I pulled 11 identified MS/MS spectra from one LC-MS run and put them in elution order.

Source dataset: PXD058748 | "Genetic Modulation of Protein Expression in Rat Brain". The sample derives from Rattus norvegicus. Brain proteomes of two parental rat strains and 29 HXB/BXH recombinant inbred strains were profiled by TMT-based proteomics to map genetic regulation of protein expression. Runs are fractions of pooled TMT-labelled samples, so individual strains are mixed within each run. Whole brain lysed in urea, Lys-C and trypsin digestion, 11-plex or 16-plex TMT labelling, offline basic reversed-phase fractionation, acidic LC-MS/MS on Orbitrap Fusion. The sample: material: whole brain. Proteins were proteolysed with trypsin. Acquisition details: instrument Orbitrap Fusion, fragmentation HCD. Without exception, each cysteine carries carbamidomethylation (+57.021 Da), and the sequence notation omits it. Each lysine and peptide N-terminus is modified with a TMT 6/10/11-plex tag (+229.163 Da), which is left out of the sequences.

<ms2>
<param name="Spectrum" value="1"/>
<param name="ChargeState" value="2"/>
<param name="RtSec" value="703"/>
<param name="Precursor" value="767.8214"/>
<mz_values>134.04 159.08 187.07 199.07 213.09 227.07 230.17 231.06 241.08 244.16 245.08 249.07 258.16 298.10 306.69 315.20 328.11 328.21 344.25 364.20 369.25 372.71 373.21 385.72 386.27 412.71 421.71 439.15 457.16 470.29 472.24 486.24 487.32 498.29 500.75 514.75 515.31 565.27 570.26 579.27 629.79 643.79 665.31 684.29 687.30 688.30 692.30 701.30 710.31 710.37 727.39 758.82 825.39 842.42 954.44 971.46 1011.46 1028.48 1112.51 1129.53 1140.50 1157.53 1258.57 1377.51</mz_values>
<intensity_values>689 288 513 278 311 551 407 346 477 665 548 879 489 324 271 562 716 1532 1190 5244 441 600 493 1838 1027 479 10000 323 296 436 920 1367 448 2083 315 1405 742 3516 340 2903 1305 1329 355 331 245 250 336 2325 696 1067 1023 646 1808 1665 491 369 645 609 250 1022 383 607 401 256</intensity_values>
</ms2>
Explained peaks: 134.04 (y1 +D) | 249.07 (y2 +D) | 386.27 (b1 +R) | 515.31 (b2 +E) | 727.39 (b4 +PD) | 842.42 (b5 +D) | 421.71 (b5++) | 971.46 (b6 +E) | 486.24 (b6++) | 1028.48 (b7 +G) | 514.75 (b7++) | 1157.53 (b8 +E) | 579.27 (b8++) | 643.79 (b9++ +E) | 701.30 (b10++ +D) | 231.06 (y2-H2O) | 498.29 (b2-NH3) | 710.37 (b4-NH3) | 825.39 (b5-NH3) | 412.71 (b5-H2O++) | 954.44 (b6-NH3) | 1011.46 (b7-NH3) | 1140.50 (b8-NH3) | 570.26 (b8-H2O++) | 692.30 (b10-H2O++) | 487.32 (a2) | 1129.53 (a8) | 758.82 (prec-H2O++) | 159.08 (EG-CO internal) | 187.07 (EG internal) | 213.09 (PD internal) | 227.07 (DE-H2O internal) | 245.08 (DE internal) | 328.11 (PDD internal) | 457.16 (EPDD internal) | 230.17 (tag ion)
Sequence: REPDDEGEEDD - 99%
Chemical formula: C57[13C]4H92N15[15N]O30
Precursor mass error: +0.8 ppm
Explained intensity: 63%
Species: Rattus norvegicus

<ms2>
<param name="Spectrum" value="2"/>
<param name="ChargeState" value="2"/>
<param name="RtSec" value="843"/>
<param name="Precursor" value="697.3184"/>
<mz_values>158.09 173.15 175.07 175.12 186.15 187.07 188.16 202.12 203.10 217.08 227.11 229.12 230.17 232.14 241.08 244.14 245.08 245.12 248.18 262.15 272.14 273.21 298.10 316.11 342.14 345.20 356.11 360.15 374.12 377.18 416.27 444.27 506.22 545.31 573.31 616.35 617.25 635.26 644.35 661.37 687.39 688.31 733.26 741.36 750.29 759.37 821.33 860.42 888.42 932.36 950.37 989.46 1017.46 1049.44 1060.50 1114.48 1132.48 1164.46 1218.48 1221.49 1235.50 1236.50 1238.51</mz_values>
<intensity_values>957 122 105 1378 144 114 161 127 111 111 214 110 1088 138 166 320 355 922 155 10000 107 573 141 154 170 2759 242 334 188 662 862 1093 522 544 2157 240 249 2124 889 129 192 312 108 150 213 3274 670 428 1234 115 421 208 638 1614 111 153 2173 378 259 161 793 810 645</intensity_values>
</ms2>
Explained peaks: 175.12 (y1 +R) | 262.15 (y2 +S) | 377.18 (y3 +D) | 506.22 (y4 +E) | 635.26 (y5 +E) | 750.29 (y6 +D) | 821.33 (y7 +A) | 950.37 (y8 +E) | 1049.44 (y9 +V) | 345.20 (b1 +D) | 444.27 (b2 +V) | 573.31 (b3 +E) | 644.35 (b4 +A) | 759.37 (b5 +D) | 888.42 (b6 +E) | 1017.46 (b7 +E) | 1132.48 (b8 +D) | 158.09 (y1-NH3) | 244.14 (y2-H2O) | 245.12 (y2-NH3) | 360.15 (y3-NH3) | 617.25 (y5-H2O) | 733.26 (y6-NH3) | 932.36 (y8-H2O) | 741.36 (b5-H2O) | 1114.48 (b8-H2O) | 416.27 (a2) | 545.31 (a3) | 616.35 (a4) | 860.42 (a6) | 989.46 (a7) | 688.31 (prec-H2O++) | 187.07 (AD internal) | 217.08 (DE-CO internal) | 229.12 (VE internal) | 245.08 (DE internal) | 298.10 (EAD-H2O internal) | 316.11 (EAD internal) | 356.11 (DEE-H2O internal) | 374.12 (DEE internal) | 230.17 (tag ion)
Sequence: DVEADEEDSR - 99%
Chemical formula: C52[13C]4H89N14[15N]O26
Precursor mass error: +1.1 ppm
Explained intensity: 87%
Species: Rattus norvegicus

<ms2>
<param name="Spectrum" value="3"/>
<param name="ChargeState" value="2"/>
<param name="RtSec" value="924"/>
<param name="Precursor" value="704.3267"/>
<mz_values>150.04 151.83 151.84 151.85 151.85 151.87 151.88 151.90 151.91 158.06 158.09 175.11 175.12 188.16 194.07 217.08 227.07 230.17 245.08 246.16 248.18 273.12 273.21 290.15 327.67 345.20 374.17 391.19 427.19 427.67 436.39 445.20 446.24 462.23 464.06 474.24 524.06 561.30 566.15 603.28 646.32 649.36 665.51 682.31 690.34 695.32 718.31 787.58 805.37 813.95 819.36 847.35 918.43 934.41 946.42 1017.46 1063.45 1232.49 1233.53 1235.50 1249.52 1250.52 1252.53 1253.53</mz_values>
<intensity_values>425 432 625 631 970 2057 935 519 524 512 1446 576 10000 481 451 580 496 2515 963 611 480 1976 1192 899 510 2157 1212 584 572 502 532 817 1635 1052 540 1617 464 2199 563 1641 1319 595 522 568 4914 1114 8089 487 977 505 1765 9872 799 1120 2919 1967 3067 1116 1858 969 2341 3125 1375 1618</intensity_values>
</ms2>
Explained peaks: 175.12 (y1 +R) | 290.15 (y2 +D) | 391.19 (y3 +T) | 462.23 (y4 +A) | 561.30 (y5 +V) | 690.34 (y6 +E) | 805.37 (y7 +D) | 934.41 (y8 +E) | 1063.45 (y9 +E) | 345.20 (b1 +D) | 474.24 (b2 +E) | 603.28 (b3 +E) | 718.31 (b4 +D) | 847.35 (b5 +E) | 946.42 (b6 +V) | 1017.46 (b7 +A) | 1233.53 (b9 +TD) | 158.09 (y1-NH3) | 273.12 (y2-NH3) | 374.17 (y3-NH3) | 445.20 (y4-NH3) | 446.24 (a2) | 819.36 (a5) | 918.43 (a6) | 695.32 (prec-H2O++) | 217.08 (TD internal) | 227.07 (ED-H2O internal) | 245.08 (ED internal) | 230.17 (tag ion)
Sequence: DEEDEVATDR - 99%
Chemical formula: C53[13C]4H91N14[15N]O26
Precursor mass error: +1.7 ppm
Explained intensity: 70%
Species: Rattus norvegicus

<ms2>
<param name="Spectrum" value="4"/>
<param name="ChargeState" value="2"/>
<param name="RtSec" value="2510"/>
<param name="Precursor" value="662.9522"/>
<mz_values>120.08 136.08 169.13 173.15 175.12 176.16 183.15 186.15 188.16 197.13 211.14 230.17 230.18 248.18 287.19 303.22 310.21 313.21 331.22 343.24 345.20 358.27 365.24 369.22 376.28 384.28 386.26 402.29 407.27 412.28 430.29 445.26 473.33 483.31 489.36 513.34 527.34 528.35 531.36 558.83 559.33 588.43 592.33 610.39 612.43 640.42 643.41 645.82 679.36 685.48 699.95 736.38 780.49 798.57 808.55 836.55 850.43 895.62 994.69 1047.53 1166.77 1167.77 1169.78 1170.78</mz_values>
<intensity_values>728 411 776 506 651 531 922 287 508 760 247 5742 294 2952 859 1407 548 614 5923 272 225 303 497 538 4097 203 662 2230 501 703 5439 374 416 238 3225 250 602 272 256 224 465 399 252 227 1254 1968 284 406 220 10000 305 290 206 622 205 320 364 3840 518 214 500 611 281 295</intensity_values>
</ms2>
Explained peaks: 376.28 (y1 +K) | 489.36 (y2 +L) | 588.43 (y3 +V) | 685.48 (y4 +P) | 343.24 (y4++) | 798.57 (y5 +I) | 895.62 (y6 +P) | 994.69 (y7 +V) | 331.22 (b1 +T) | 430.29 (b2 +V) | 527.34 (b3 +P) | 640.42 (b4 +I) | 836.55 (b6 +PV) | 358.27 (y1-H2O) | 412.28 (b2-H2O) | 303.22 (a1) | 402.29 (a2) | 612.43 (a4) | 808.55 (a6) | 169.13 (VP-CO internal) | 183.15 (PI-CO internal) | 197.13 (VP internal) | 211.14 (PI internal) | 310.21 (VPI internal) | 407.27 (VPIP internal) | 230.17 (tag ion)
Sequence: TVPIPVLK - 99%
Chemical formula: C58[13C]8H115N11[15N]2O14
Precursor mass error: +0.2 ppm
Explained intensity: 75%
Species: Rattus norvegicus

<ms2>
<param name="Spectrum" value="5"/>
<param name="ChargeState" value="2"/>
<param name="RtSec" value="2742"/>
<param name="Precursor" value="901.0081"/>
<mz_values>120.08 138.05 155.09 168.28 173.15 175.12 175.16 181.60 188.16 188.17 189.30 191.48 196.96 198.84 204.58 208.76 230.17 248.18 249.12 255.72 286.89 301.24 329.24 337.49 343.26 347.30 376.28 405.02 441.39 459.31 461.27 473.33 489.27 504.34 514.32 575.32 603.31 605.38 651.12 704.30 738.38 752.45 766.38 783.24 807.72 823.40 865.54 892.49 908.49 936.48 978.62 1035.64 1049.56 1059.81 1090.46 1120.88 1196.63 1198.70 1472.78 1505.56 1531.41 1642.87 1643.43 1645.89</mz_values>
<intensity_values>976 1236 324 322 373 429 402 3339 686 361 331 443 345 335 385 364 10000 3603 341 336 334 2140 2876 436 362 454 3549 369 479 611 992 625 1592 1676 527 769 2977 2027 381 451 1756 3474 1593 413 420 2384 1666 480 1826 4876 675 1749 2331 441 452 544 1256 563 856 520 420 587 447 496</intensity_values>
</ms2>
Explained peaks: 376.28 (y1 +K) | 504.34 (y2 +Q) | 605.38 (y3 +T) | 752.45 (y4 +F) | 865.54 (y5 +I) | 978.62 (y6 +L) | 1035.64 (y7 +G) | 1198.70 (y8 +Y) | 1472.78 (y10 +CN) | 329.24 (b1 +V) | 489.27 (b2 +C) | 603.31 (b3 +N) | 766.38 (b4 +Y) | 823.40 (b5 +G) | 936.48 (b6 +L) | 1049.56 (b7 +I) | 1196.63 (b8 +F) | 301.24 (a1) | 461.27 (a2) | 575.32 (a3) | 738.38 (a4) | 908.49 (a6) | 892.49 (prec-NH3++) | 249.12 (FT internal) | 120.08 (imm. F) | 230.17 (tag ion)
Sequence: VCNYGLIFTQK - 99%
Chemical formula: C77[13C]8H135N17[15N]2O21S
Precursor mass error: +0.4 ppm
Explained intensity: 70%
Species: Rattus norvegicus

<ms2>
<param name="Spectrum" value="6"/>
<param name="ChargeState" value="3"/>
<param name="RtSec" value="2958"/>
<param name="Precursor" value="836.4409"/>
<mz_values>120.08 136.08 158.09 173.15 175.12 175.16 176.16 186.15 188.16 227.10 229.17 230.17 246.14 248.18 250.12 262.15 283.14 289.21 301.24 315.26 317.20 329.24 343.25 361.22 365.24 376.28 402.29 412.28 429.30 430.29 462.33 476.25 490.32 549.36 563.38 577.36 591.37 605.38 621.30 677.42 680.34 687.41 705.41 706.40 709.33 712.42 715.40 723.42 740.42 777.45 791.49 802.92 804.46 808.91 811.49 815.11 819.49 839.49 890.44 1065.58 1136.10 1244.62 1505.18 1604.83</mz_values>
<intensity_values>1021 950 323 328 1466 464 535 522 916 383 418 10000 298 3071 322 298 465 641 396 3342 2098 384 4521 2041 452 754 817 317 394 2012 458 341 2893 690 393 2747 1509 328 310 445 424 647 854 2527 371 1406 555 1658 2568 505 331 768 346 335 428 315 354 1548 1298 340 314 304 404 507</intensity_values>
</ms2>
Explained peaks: 175.12 (y1 +R) | 262.15 (y2 +S) | 361.22 (y3 +V) | 476.25 (y4 +D) | 317.20 (b1 +S) | 430.29 (b2 +I) | 577.36 (b3 +F) | 740.42 (b4 +Y) | 839.49 (b5 +V) | 1065.58 (b7 +PE) | 777.45 (b9++ +MK) | 158.09 (y1-NH3) | 890.44 (y8-CH4SO) | 1604.83 (y12-CH4SO) | 412.28 (b2-H2O) | 289.21 (a1) | 402.29 (a2) | 549.36 (a3) | 712.42 (a4) | 811.49 (a5) | 815.11 (prec-CH4SO+++) | 715.40 (PEMK internal) | 120.08 (imm. F) | 136.08 (imm. Y) | 230.17 (tag ion)
Sequence: SIFYVPEMKPSM(ox)FDVSR - 90% / SIFYVPEM(ox)KPSMFDVSR - 10%
The doubt is over which residue is modified.
Chemical formula: C109[13C]8H181N23[15N]2O31S2
Precursor mass error: +0.1 ppm
Explained intensity: 51%
Species: Rattus norvegicus

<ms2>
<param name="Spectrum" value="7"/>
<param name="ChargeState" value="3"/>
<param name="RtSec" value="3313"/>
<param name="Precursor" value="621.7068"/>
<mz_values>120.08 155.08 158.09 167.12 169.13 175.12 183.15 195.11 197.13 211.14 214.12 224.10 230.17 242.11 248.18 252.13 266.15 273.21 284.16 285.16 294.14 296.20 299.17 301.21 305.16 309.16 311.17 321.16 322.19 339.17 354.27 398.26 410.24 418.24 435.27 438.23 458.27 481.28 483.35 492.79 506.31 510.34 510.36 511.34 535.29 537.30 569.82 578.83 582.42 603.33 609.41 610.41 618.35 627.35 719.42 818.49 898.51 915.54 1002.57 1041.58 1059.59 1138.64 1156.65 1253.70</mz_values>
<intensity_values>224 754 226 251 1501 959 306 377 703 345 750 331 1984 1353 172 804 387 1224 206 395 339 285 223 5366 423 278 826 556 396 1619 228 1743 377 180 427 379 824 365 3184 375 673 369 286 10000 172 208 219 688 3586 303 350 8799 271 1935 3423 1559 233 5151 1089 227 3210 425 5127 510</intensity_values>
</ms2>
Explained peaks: 175.12 (y1 +R) | 322.19 (y2 +F) | 435.27 (y3 +L) | 506.31 (y4 +A) | 719.42 (y6 +VN) | 818.49 (y7 +V) | 915.54 (y8 +P) | 458.27 (y8++) | 1002.57 (y9 +S) | 1059.59 (y10 +G) | 1156.65 (y11 +P) | 578.83 (y11++) | 1253.70 (y12 +P) | 627.35 (y12++) | 301.21 (b1 +A) | 398.26 (b2 +P) | 511.34 (b3 +L) | 610.41 (b4 +V) | 158.09 (y1-NH3) | 305.16 (y2-NH3) | 418.24 (y3-NH3) | 603.33 (y5-NH3) | 898.51 (y8-NH3) | 492.79 (y9-H2O++) | 1041.58 (y10-H2O) | 1138.64 (y11-H2O) | 569.82 (y11-H2O++) | 618.35 (y12-H2O++) | 273.21 (a1) | 483.35 (a3) | 582.42 (a4) | 155.08 (PG internal) | 167.12 (PP-CO internal) | 169.13 (VP-CO internal) | 183.15 (PL-CO internal) | 195.11 (PP internal) | 197.13 (VP internal) | 211.14 (PL internal) | 214.12 (VN internal) | 224.10 (PGS-H2O internal) | 242.11 (PGS internal) | 252.13 (PPG internal) | 266.15 (SPV-H2O internal) | 284.16 (SPV internal) | 285.16 (VNA internal) | 296.20 (PVV internal) | 299.17 (NAL internal) | 339.17 (PPGS internal) | 410.24 (PVVN internal) | 438.23 (PGSPV internal) | 481.28 (PVVNA internal) | 535.29 (PPGSPV internal) | 537.30 (PGSPVV internal) | 120.08 (imm. F) | 230.17 (tag ion)
Sequence: APLVPPGSPVVNALFR - 99%
Chemical formula: C85[13C]4H144N21[15N]O21
Precursor mass error: +0.3 ppm
Explained intensity: 96%
Species: Rattus norvegicus

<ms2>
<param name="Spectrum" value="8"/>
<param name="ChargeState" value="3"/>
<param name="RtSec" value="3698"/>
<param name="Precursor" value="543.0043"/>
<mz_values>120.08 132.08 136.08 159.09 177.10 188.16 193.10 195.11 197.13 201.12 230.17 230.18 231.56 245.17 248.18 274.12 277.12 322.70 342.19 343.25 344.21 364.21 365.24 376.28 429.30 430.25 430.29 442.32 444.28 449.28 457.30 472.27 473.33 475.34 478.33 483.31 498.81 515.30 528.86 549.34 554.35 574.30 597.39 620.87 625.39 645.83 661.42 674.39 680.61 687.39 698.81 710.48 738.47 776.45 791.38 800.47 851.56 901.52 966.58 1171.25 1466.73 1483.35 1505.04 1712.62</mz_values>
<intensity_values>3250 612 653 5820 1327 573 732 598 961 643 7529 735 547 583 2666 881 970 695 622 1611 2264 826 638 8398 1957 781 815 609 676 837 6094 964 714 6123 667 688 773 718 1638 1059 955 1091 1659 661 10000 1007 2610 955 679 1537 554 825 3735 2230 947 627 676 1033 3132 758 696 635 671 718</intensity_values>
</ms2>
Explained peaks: 376.28 (y1 +K) | 475.34 (y2 +V) | 661.42 (y3 +W) | 776.45 (y4 +D) | 344.21 (b1 +N) | 457.30 (b2 +L) | 554.35 (b3 +P) | 625.39 (b4 +A) | 738.47 (b5 +I) | 851.56 (b6 +L) | 966.58 (b7 +D) | 322.70 (y3-NH3++) | 429.30 (a2) | 597.39 (a4) | 710.48 (a5) | 159.09 (imm. W) | 230.17 (tag ion)
Sequence: NLPAILDWVK - 99%
Chemical formula: C72[13C]8H129N15[15N]2O18
Precursor mass error: +0.0 ppm
Explained intensity: 60%
Species: Rattus norvegicus

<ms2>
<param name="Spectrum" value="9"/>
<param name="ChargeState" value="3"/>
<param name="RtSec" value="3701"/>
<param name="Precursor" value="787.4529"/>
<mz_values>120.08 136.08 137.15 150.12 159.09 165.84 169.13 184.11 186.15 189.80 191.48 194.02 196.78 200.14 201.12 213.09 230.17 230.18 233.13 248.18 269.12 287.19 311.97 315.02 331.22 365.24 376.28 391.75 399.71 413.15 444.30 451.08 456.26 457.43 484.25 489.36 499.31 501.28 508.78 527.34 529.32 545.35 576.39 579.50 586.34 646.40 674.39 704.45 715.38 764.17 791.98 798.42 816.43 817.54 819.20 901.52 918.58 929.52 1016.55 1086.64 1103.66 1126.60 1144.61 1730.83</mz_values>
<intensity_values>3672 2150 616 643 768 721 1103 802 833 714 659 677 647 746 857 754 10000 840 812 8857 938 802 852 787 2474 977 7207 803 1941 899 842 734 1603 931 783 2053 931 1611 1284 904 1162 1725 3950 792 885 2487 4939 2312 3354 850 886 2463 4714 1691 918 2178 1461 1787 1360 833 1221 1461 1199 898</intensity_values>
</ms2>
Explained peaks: 376.28 (y1 +K) | 489.36 (y2 +L) | 576.39 (y3 +S) | 704.45 (y4 +Q) | 817.54 (y5 +L) | 918.58 (y6 +T) | 1103.66 (y8 +GQ) | 331.22 (b1 +T) | 499.31 (b3 +PA) | 586.34 (b4 +S) | 715.38 (b5 +E) | 816.43 (b6 +T) | 929.52 (b7 +L) | 1016.55 (b8 +S) | 1144.61 (b9 +Q) | 1086.64 (y8-NH3) | 798.42 (b6-H2O) | 1126.60 (b9-H2O) | 901.52 (a7) | 230.17 (tag ion)
Sequence: TPASETLSQLGQTLQSLK - 99%
Chemical formula: C97[13C]8H180N24[15N]2O34
Precursor mass error: +0.2 ppm
Explained intensity: 48%
Species: Rattus norvegicus

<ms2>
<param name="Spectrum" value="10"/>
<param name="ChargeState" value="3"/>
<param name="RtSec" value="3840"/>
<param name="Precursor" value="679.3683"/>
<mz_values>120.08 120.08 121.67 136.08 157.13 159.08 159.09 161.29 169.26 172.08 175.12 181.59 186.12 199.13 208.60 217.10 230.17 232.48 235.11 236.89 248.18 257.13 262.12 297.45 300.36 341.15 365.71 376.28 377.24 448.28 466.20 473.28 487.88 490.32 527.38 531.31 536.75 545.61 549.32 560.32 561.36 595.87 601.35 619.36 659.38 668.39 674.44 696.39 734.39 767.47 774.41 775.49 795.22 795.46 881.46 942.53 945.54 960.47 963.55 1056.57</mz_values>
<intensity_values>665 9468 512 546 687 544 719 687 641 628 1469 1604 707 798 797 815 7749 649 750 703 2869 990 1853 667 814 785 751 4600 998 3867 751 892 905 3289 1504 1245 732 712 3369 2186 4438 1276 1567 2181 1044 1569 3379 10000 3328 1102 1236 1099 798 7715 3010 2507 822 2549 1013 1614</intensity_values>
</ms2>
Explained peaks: 376.28 (y1 +K) | 490.32 (y2 +N) | 619.36 (y3 +E) | 734.39 (y4 +D) | 881.46 (y5 +F) | 377.24 (b1 +F) | 448.28 (b2 +A) | 549.32 (b3 +T) | 696.39 (b4 +F) | 795.46 (b5 +V) | 942.53 (b6 +F) | 1056.57 (b7 +N) | 601.35 (y3-H2O) | 531.31 (b3-H2O) | 668.39 (a4) | 767.47 (a5) | 262.12 (FN internal) | 120.08 (imm. F) | 230.17 (tag ion)
Sequence: FATFVFNVFDENK - 99%
Chemical formula: C92[13C]8H144N18[15N]2O25
Precursor mass error: +0.5 ppm
Explained intensity: 61%
Species: Rattus norvegicus
Likely interfering peptide: FALITWIGEDVSGLQR, 3+, precursor 678.71. Ions: 175.12 (y1) | 473.28 (y4) | 560.32 (y5) | 561.36 (b3) | 659.38 (y6) | 674.44 (b4) | 774.41 (y7) | 775.49 (b5) | 960.47 (y9)

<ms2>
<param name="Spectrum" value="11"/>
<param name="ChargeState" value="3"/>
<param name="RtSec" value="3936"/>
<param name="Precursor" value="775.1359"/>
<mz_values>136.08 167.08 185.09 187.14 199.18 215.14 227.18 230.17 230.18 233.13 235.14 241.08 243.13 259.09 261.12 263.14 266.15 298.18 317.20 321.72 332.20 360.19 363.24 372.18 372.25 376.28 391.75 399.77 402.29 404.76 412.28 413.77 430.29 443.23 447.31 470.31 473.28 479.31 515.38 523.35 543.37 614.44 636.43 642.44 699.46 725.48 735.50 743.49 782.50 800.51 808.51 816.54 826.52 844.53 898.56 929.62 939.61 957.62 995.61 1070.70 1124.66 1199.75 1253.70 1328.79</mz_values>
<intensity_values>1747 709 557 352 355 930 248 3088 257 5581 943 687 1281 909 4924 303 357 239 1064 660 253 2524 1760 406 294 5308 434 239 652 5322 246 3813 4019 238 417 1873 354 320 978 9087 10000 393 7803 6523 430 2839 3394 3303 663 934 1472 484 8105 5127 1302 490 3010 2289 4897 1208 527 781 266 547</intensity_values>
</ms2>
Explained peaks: 376.28 (y1 +K) | 523.35 (y2 +F) | 636.43 (y3 +L) | 735.50 (y4 +V) | 898.56 (y5 +Y) | 995.61 (y6 +P) | 1124.66 (y7 +E) | 1253.70 (y8 +E) | 317.20 (b1 +S) | 430.29 (b2 +L) | 543.37 (b3 +I) | 642.44 (b4 +V) | 743.49 (b5 +T) | 844.53 (b6 +T) | 957.62 (b7 +I) | 1070.70 (b8 +L) | 1199.75 (b9 +E) | 1328.79 (b10 +E) | 412.28 (b2-H2O) | 725.48 (b5-H2O) | 826.52 (b6-H2O) | 939.61 (b7-H2O) | 402.29 (a2) | 515.38 (a3) | 614.44 (a4) | 816.54 (a6) | 929.62 (a7) | 187.14 (TI-CO internal) | 199.18 (LI-CO internal) | 215.14 (TI internal) | 227.18 (LI internal) | 233.13 (PY-CO internal) | 235.14 (YV-CO internal) | 241.08 (EE-H2O internal) | 243.13 (LE internal) | 259.09 (EE internal) | 261.12 (PY internal) | 263.14 (YV internal) | 360.19 (PYV internal) | 372.18 (LEE internal) | 473.28 (PYVL internal) | 136.08 (imm. Y) | 230.17 (tag ion)
Sequence: SLIVTTILEEPYVLFK - 99%
Chemical formula: C106[13C]8H185N19[15N]2O29
Precursor mass error: +0.1 ppm
Explained intensity: 84%